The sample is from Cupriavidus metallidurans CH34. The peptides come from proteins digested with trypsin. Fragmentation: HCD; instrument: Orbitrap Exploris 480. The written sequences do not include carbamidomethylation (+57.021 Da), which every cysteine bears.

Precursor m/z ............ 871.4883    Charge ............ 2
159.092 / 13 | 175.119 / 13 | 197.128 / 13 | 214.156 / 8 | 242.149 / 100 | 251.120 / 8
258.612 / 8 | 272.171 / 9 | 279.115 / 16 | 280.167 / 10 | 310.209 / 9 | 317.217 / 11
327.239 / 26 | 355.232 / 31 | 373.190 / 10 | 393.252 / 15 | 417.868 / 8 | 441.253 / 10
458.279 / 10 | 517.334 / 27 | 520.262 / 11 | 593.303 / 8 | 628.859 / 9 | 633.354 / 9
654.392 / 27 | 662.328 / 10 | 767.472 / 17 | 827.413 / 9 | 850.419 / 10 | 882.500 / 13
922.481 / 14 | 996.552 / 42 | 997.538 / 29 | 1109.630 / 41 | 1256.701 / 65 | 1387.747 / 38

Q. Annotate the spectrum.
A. 317.22 y3 +GLK, 517.33 y5 +SL, 654.39 y6 +H, 767.47 y7 +I, 882.50 y8 +D, 996.55 y9 +N, 1109.63 y10 +I, 1256.70 y11 +F, 628.86 y11^2, 1387.75 y12 +M, 242.15 b3 +AGL, 355.23 b4 +L, 633.35 b6 +MF, 214.16 a3, 327.24 a4, 251.12 int(MF-CO), 279.12 int(MF)

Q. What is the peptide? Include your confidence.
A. AGLLMFINDIHSLGLK - very high, 99%

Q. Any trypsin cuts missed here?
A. There are none.